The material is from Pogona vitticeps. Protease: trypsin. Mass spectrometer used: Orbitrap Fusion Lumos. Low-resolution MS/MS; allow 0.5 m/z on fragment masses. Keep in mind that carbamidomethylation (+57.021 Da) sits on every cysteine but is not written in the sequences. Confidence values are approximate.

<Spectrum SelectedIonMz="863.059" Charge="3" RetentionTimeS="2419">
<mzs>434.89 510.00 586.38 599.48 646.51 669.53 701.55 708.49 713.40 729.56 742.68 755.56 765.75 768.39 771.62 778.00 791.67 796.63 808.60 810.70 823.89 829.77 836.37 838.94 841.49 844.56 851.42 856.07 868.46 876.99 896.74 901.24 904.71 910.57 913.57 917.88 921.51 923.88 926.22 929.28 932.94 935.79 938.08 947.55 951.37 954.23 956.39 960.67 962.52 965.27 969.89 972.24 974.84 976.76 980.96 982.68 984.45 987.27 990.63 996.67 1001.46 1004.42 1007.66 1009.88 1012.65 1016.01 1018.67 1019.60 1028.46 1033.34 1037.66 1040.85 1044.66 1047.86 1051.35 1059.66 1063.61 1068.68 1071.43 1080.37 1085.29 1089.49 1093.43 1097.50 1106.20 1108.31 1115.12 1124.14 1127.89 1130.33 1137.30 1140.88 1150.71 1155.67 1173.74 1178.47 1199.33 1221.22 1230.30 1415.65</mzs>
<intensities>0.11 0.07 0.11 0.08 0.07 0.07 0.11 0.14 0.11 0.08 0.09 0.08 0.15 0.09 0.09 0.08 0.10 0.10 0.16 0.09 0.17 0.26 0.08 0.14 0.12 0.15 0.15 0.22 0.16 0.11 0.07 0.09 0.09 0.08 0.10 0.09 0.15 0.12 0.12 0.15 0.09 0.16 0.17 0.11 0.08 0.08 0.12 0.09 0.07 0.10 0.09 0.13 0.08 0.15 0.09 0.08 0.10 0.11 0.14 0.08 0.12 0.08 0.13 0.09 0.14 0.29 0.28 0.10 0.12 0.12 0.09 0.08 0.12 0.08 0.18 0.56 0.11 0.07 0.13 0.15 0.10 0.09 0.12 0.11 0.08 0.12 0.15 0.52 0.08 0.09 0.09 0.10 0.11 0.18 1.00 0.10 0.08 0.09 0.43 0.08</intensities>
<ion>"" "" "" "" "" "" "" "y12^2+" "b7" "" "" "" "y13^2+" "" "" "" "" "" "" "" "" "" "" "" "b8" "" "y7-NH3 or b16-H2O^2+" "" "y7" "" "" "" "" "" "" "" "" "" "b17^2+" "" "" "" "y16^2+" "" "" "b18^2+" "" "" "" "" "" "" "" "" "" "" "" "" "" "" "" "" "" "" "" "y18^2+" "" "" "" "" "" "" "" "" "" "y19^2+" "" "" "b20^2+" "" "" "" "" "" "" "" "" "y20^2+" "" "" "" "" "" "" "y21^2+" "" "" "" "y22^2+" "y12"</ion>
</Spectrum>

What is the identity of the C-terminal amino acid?
Arginine (R)

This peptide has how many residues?
A total of 23 residues.

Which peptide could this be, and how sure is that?
  KIVESGVQTDDEDSTDMGYADRR, probability 99%

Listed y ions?
y7, y12, y13, y16, y18, y19, y20, y21 and y22.

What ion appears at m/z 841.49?
The annotation at m/z 841.49 is b8, which stands for the first 8 residues (KIVESGVQ), charge 1+.

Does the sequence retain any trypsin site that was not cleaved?
missed=2; after K1 and R22.